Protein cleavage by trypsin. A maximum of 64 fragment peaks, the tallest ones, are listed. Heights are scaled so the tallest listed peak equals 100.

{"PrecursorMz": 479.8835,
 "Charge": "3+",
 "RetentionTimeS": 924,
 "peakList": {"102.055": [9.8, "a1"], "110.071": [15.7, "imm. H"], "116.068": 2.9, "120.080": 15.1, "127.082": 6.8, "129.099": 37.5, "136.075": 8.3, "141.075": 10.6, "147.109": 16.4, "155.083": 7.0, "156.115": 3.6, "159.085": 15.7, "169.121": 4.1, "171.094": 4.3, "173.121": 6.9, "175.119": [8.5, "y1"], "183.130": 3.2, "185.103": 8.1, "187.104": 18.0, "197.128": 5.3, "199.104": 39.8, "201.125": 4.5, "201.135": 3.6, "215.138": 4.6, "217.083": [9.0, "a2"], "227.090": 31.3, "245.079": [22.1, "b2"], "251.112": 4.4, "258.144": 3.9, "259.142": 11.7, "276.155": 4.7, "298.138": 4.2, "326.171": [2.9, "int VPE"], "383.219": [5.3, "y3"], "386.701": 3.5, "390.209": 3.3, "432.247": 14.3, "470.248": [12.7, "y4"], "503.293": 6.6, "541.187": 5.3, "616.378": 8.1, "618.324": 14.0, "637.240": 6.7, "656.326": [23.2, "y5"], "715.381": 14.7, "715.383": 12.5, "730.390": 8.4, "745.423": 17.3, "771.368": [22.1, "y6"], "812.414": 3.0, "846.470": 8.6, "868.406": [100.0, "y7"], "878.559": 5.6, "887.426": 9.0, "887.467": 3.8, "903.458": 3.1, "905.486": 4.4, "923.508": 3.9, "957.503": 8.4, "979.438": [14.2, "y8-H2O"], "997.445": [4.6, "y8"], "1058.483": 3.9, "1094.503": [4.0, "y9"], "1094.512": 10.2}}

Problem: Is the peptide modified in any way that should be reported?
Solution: No reportable modification.

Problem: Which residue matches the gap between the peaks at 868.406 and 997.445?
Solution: That is a gap of 129.039, so it matches glutamate (E) (residue mass 129.043).

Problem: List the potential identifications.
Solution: EDVPEPDWSHAR - near certain
Apparently also in the isolation window: ADGPWGVEK (2+, m/z 479.73): 276.155 [y2] | 432.247 [y4] | 618.324 [y5] | 715.381 [y6] | 887.426 [y8]